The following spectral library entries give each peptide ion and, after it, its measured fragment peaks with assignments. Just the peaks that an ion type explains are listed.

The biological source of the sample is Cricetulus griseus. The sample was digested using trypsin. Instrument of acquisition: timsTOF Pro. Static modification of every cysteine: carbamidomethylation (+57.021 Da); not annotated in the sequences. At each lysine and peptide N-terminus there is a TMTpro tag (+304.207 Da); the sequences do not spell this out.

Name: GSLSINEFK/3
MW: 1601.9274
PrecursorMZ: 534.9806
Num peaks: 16
305.214 10 whole tag
362.239 16 b1
401.235 5 internal-SLSI
421.274 17 a2
431.256 9 b2-H2O
449.269 79 b2
451.319 49 y1
544.339 11 b3-H2O
562.351 74 b3
598.385 52 y2
621.386 35 a4
631.370 66 b4-H2O
649.381 100 b4
727.426 4 y3
762.461 12 b5
876.501 6 b6
Confidence in the match: firm

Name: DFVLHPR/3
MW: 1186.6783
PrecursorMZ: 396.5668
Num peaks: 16
110.073 89 imm. H
120.082 100 imm. F
158.094 12 y1-NH3
175.120 19 y1
235.120 2 internal-HP
255.146 6 y2-NH3
272.172 6 y2
305.214 4 whole tag
392.202 2 y3-NH3
409.232 1 y3
420.242 22 b1
522.315 3 y4
539.311 7 a2
567.309 3 b2
621.379 3 y5
638.378 1 a3
Confidence in the match: firm

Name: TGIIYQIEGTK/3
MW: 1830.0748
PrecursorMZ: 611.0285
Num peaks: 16
136.077 100 imm. Y
451.319 11 y1
463.282 18 b2
548.371 21 a3
552.369 8 y2
576.363 42 b3
591.375 3 y3-H2O
609.382 13 y3
661.455 5 a4
689.447 51 b4
720.418 5 y4-H2O
738.431 13 y4
851.513 4 y5
852.514 13 b5
961.565 2 y6-H2O
979.573 3 y6
Confidence in the match: firm

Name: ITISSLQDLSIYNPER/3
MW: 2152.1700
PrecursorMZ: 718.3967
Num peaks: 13
136.077 44 imm. Y
418.305 12 b1
519.345 19 b2
632.428 18 b3
678.319 25 y5
701.459 12 b4-H2O
788.485 27 b5-H2O
791.413 9 y6
806.494 38 b5
878.444 100 y7
919.589 8 b6
991.511 8 y8
1106.569 12 y9
Confidence in the match: firm

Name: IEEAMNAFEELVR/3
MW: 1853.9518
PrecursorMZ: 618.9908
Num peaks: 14
120.082 100 imm. F
158.094 11 y1-NH3
175.118 13 y1
257.162 63 y2-NH3
418.294 5 b1
547.342 3 b2
645.363 11 y5
648.391 5 a3
676.382 30 b3
747.418 26 b4
792.426 16 y6
863.470 5 y7
878.466 4 b5
960.480 3 y8-NH3
Confidence in the match: firm